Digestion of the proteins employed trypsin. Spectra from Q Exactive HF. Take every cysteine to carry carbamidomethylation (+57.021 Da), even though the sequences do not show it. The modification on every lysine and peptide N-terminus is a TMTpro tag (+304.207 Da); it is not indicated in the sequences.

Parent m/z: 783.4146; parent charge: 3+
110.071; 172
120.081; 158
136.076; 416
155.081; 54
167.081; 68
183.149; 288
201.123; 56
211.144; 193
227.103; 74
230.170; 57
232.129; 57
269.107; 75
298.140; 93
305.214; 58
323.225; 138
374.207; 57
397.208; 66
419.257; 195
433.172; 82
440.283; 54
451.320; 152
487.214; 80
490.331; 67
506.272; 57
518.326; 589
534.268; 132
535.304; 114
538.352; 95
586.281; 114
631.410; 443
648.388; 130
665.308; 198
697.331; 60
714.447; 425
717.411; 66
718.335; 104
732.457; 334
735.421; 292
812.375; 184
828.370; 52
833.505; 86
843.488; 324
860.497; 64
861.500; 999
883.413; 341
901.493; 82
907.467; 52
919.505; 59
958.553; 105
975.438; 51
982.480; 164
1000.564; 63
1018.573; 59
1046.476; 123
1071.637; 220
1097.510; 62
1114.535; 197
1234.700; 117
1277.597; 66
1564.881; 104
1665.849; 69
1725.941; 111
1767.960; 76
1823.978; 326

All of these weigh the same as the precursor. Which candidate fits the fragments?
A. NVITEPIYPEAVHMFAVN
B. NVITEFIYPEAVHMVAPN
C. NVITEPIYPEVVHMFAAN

A, NVITEPIYPEAVHMFAVN.

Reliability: firm
Matched peaks: 110.07 = imm H, 120.08 = imm F, 136.08 = imm Y, 183.15 = int PI-CO, 211.14 = int PI, 227.10 = int EP, 232.13 = y_2, 269.11 = int HM, 298.14 = int PEA, 305.21 = cleaved tag, 374.21 = int PIY, 397.21 = int PEAV, 419.26 = b_1, 487.21 = int HMFA, 490.33 = a_2, 518.33 = b_2, 534.27 = int PEAVH, 631.41 = b_3, 665.31 = int PEAVHM, 714.45 = b_4-H2O, 718.34 = y_6, 732.46 = b_4, 833.51 = a_5, 843.49 = b_5-H2O, 861.50 = b_5, 958.55 = b_6, 1071.64 = b_7, 1097.51 = y_10-NH3, 1114.54 = y_10, 1234.70 = b_8, 1277.60 = y_11, 1767.96 = b_13